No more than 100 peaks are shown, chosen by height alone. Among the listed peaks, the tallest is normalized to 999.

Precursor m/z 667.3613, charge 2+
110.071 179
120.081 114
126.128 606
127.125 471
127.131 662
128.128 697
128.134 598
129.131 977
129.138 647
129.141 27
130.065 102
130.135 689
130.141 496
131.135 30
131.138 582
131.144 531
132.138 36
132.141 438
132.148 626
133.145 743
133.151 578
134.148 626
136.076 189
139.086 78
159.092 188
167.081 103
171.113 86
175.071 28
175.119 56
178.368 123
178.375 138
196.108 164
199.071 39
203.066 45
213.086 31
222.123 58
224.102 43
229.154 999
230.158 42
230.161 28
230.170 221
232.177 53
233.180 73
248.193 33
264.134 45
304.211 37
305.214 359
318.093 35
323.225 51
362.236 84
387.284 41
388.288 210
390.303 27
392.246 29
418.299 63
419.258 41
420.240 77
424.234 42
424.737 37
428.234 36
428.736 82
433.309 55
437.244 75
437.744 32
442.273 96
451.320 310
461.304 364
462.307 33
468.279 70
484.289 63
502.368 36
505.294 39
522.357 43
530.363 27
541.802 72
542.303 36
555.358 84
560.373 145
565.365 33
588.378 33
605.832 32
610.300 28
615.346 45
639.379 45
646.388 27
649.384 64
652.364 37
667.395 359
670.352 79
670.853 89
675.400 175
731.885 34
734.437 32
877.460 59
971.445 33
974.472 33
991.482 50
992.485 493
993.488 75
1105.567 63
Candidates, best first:
1) (tmtpro)-GVVDSDDLPL (99%)
Molecular formula: C52[13C]7H97N11[15N]2O21 | Error: -1.3 ppm | Cleavages seen: 7 of 9 | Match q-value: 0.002 | Measured neutral mass: 1332.708 Da
What each peak is:
tag reporter: 126.128
tag reporter: 127.125
tag reporter: 127.131
tag reporter: 128.128
tag reporter: 128.134
tag reporter: 129.131
tag reporter: 129.138
tag reporter: 129.141
tag reporter: 130.135
tag reporter: 130.141
tag reporter: 131.135
tag reporter: 131.138
tag reporter: 131.144
tag reporter: 132.138
tag reporter: 132.141
tag reporter: 132.148
tag reporter: 133.145
tag reporter: 133.151
tag reporter: 134.148
y2: 229.154
y2 isotope: 230.158
whole tag: 305.214
internal DSD: 318.093
b1: 362.236
a2: 433.309
b2: 461.304
b2 isotope: 462.307
b3: 560.373
b4: 675.400
b6: 877.460
b7-H2O: 974.472
b7: 992.485
b7 isotope: 993.488
b8: 1105.567

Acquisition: Organism: Mus musculus. Mouse pancreas tissue from a KRAS G12D PanIN model was analysed to study the role of BCKDK and BCKDH complex loss in pancreatic neoplasia. Phosphopeptides were enriched and quantified with TMT 16-plex labelling. Recorded for this sample: material: pancreas tissue; extract: phosphopeptide enrichment (Fe-NTA). The sample was digested using trypsin. The instrument was Orbitrap Fusion Lumos, and the fragmentation method was HCD.